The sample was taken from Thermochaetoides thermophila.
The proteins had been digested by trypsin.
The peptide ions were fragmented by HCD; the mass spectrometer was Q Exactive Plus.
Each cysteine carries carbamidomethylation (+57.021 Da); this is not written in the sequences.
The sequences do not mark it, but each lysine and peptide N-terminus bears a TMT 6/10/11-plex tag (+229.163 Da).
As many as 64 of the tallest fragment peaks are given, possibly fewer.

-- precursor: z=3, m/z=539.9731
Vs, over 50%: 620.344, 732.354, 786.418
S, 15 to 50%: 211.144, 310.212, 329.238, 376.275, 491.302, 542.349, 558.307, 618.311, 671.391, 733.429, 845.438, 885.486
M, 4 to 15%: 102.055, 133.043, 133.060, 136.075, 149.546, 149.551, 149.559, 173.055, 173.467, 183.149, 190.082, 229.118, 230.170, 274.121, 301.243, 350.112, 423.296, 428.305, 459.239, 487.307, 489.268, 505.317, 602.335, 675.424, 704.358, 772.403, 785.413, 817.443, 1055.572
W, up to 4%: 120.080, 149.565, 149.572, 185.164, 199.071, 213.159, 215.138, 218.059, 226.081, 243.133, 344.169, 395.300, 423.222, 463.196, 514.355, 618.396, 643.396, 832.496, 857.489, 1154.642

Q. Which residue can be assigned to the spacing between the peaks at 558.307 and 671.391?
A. Observed difference: 113.084. Matching residue: leucine or isoleucine (L/I). Residue mass: 113.084.

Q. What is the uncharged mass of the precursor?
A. First m/z − 1.00728, then × 3: 1616.897 Da.

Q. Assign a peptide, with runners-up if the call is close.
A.
1. NDVLDVIEDK, probability 99%

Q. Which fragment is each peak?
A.
| m/z | ion |
|---|---|
| 786.418 | b5+ |
| 620.344 | y3+ |
| 885.486 | b6+ |
| 376.275 | y1+ |
| 491.302 | y2+ |
| 558.307 | b3+ |
| 733.429 | y4+ |
| 671.391 | b4+ |
| 230.170 | intact tag |
| 459.239 | b2+ |
| 602.335 | y3-H2O+ |
| 229.118 | int LD |
| 102.055 | immonium E |
| 243.133 | int IE |
| 643.396 | a4+ |
| 215.138 | int IE-CO |
| 857.489 | a6+ |
| 213.159 | int VL |
| 185.164 | int VL-CO |
| 832.496 | y5+ |

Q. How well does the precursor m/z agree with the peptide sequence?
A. Expected m/z 539.9748; deviation -3.2 ppm.

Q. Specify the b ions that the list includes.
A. b2, b3, b4, b5 and b6.

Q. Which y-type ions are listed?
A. y1, y2, y3, y4 and y5.